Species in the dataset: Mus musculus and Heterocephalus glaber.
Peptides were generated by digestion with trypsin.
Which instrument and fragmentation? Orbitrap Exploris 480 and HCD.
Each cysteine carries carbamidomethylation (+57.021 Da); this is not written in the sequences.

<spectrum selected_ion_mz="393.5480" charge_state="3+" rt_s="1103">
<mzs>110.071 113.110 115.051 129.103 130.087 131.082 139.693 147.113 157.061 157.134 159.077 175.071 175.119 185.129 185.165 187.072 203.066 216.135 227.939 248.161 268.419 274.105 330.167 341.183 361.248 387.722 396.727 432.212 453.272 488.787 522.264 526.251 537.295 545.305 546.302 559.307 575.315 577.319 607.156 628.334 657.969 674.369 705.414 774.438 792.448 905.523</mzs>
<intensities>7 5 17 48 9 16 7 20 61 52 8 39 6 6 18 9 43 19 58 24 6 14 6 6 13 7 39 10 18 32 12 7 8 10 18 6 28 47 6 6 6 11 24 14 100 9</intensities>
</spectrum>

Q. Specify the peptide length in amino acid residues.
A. Peptide length = 11 residues.

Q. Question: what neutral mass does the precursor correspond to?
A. 1177.622 Da; that is (m/z − 1.00728) times 3.

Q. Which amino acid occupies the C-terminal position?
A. Lysine [K].

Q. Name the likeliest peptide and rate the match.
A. SDAISKSELTK
P(correct): 0.99
Also possible: none in contention

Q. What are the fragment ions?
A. 129.103 -> y1-H2O, 130.087 -> y1-NH3, 147.113 -> y1, 157.134 -> internal AI-CO, 159.077 -> internal DA-CO, 175.071 -> a2, 185.129 -> internal AI, 187.072 -> internal DA, 203.066 -> b2, 216.135 -> internal SK, 248.161 -> y2, 274.105 -> b3, 330.167 -> internal SEL, 361.248 -> y3, 387.722 -> y7-H2O 2+, 396.727 -> y7 2+, 432.212 -> internal SKSE, 453.272 -> y8 2+, 488.787 -> y9 2+, 537.295 -> y10-H2O 2+, 546.302 -> y10 2+, 559.307 -> y5-H2O, 577.319 -> y5, 705.414 -> y6, 774.438 -> y7-H2O, 792.448 -> y7, 905.523 -> y8